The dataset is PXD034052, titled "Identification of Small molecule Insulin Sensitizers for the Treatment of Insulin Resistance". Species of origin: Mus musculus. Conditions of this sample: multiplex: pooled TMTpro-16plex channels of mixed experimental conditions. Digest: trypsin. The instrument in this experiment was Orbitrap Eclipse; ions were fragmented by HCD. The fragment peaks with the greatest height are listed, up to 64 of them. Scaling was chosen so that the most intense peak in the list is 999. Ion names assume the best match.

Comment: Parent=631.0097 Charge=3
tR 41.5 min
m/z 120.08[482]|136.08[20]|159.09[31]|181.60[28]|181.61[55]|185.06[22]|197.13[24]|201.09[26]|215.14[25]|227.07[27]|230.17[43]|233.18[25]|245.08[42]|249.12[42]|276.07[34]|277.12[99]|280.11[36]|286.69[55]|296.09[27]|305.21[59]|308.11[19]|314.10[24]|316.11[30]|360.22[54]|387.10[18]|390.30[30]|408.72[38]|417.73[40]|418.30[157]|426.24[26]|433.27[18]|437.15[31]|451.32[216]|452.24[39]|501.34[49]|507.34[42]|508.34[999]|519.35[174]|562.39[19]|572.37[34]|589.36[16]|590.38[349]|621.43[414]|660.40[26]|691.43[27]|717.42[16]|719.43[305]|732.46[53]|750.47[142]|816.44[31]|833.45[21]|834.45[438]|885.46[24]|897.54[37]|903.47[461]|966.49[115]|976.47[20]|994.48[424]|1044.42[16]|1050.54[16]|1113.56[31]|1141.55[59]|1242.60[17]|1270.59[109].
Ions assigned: 451.32 = y1, 508.34 = y2, 621.43 = y3, 750.47 = y4, 897.54 = y5, 418.30 = b1, 519.35 = b2, 590.38 = b3, 719.43 = b4, 834.45 = b5, 994.48 = b6, 1141.55 = b7, 1270.59 = b8, 732.46 = y4-H2O, 501.34 = b2-H2O, 572.37 = b3-H2O, 816.44 = b5-H2O, 976.47 = b6-H2O, 390.30 = a1, 562.39 = a3, 691.43 = a4, 966.49 = a6, 1113.56 = a7, 1242.60 = a8, 201.09 = int AE, 227.07 = int ED-H2O, 245.08 = int ED, 249.12 = int FE-CO, 276.07 = int DC[Carbamidomethyl], 277.12 = int FE, 280.11 = int C[Carbamidomethyl]F-CO, 308.11 = int C[Carbamidomethyl]F, 316.11 = int AED, 437.15 = int C[Carbamidomethyl]FE, 120.08 = imm(F), 305.21 = intact tag
Best candidate: [TMTpro]-LTAEDC[Carbamidomethyl]FELGK[TMTpro] (prob. 99%)
Modified residues: a TMTpro tag on the N-terminus, carbamidomethylation on C6 and a TMTpro tag on K11 | Error: +1.0 ppm | Intensity explained: 81% | Backbone bonds with an ion: 10 of 10 | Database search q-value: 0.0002 | Organism: Mus musculus | Neutral mass: 1890.007 Da | Termini: one end was not made by the enzyme | Order taken from the database: none